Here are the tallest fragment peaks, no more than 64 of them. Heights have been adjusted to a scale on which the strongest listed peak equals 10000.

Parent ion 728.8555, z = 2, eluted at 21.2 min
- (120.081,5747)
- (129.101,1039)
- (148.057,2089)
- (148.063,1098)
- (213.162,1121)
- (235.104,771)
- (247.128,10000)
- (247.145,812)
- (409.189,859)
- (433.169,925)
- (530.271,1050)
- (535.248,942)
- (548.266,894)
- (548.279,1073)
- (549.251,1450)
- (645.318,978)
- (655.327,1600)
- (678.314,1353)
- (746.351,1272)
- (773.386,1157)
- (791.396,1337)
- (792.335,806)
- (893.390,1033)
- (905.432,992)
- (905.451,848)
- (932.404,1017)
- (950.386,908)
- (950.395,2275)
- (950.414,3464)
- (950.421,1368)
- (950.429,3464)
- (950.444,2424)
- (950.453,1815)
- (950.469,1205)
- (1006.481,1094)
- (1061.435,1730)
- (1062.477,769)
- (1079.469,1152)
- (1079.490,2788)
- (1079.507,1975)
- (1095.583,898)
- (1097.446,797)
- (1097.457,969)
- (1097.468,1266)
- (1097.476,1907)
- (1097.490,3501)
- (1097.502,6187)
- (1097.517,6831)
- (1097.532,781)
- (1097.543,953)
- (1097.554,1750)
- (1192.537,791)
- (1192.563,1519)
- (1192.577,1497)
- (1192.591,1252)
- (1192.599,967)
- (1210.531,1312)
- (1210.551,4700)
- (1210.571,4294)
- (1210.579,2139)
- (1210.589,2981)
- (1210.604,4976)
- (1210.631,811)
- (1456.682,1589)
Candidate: GFTNKGTEDFIVE
Conf.: good, 90%
Also possible: none found
Mods: none; Formula: C65H97N15O23; Bond coverage: 5 of 12; Protein match: Translocon-associated protein subunit alpha (SSR1, P43307); Protein's organism: Homo sapiens
Fragment matches: y1 at 148.063, y2 at 247.128, b5 at 548.279, b9 at 950.421, b10 at 1097.490, b10²⁺ at 549.251, b11 at 1210.571, b12²⁺ at 655.327, b5-H2O at 530.271, b8-H2O²⁺ at 409.189, b9-H2O at 932.404, b10-H2O at 1079.469, b11-H2O at 1192.563, precursor at 1456.682, imm. F at 120.081

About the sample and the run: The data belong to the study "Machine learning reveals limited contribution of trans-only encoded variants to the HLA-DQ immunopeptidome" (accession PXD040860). Biological source: Homo sapiens. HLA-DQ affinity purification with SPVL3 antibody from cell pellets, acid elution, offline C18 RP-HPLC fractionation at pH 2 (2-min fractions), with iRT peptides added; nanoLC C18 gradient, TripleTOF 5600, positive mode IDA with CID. Recorded for this sample: run type: fraction series; strain: IHW09063; material: HLA-homozygous B lymphoblastoid cells; medium: RPMI with 15% fetal bovine serum and sodium pyruvate; extract: HLA-DQ-bound peptides (SPVL3 antibody affinity eluate); fraction: RP-HPLC fraction 21. Keep in mind that nobody digested this sample with a protease before measuring it. Tandem mass spectra were obtained on TripleTOF 5600.